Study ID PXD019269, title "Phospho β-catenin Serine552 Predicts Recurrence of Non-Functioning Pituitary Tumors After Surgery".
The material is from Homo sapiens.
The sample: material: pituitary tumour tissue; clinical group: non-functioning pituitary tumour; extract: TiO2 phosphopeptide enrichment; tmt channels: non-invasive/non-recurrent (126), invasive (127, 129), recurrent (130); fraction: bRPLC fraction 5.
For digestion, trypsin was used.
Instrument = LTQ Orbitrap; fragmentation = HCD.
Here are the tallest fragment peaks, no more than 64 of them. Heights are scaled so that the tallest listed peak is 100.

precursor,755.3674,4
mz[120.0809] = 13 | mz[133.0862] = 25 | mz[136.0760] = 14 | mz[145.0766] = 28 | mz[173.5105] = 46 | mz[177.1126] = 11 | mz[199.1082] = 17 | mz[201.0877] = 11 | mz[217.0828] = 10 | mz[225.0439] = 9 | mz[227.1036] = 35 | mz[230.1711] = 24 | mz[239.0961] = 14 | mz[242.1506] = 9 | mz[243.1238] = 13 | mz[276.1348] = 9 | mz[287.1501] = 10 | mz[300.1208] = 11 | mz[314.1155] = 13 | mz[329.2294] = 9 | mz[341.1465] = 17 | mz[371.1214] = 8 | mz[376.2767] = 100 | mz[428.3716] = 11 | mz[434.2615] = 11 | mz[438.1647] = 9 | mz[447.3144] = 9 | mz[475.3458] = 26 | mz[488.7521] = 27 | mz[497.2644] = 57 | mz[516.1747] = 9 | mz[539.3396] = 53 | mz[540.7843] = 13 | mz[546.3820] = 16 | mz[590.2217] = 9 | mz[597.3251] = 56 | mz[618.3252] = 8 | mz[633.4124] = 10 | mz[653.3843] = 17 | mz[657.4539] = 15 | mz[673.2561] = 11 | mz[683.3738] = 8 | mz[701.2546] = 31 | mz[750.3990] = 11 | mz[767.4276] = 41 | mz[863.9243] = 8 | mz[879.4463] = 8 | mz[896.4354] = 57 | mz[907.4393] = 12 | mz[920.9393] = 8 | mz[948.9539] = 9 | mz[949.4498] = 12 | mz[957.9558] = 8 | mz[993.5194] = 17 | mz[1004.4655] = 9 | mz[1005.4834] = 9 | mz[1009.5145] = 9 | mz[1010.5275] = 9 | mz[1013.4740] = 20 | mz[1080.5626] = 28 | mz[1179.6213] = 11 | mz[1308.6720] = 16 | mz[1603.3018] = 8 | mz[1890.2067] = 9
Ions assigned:
y1 +K(+229.16): 376.2767
y2 +Y: 539.3396
y3 +N: 653.3843
y4 +N: 767.4276
y6 +PE: 993.5194
y6++: 497.2644
y15++: 1005.4834
b2 +(+229.16)-GF: 434.2615
b3 +Y: 597.3251
b6 +PSD: 896.4354
b7 +I: 1009.5145
y4-NH3: 750.3990
y5-NH3: 879.4463
y6-NH3++: 488.7521
PE-CO internal: 199.1082
ES internal: 217.0828
PE internal: 227.1036
PSD internal: 300.1208
PEN internal: 341.1465
Imm-F: 120.0809
Imm-Y: 136.0760
tag ion: 230.1711
Proposed sequence: (+229.16)-GFYPSDISVEWESNGQPENNYK(+229.16)
Probability correct: 90%
PTMs: a TMT 6/10/11-plex tag on the N-terminus and a TMT 6/10/11-plex tag on K22; Mass error: -1.5 ppm; Explained intensity: 52%; Cleavages seen: 9 of 21; Source protein: Immunoglobulin heavy constant gamma 2 (IGHG2, P01859); Taxon: Homo sapiens; Precursor neutral mass: 3017.440 Da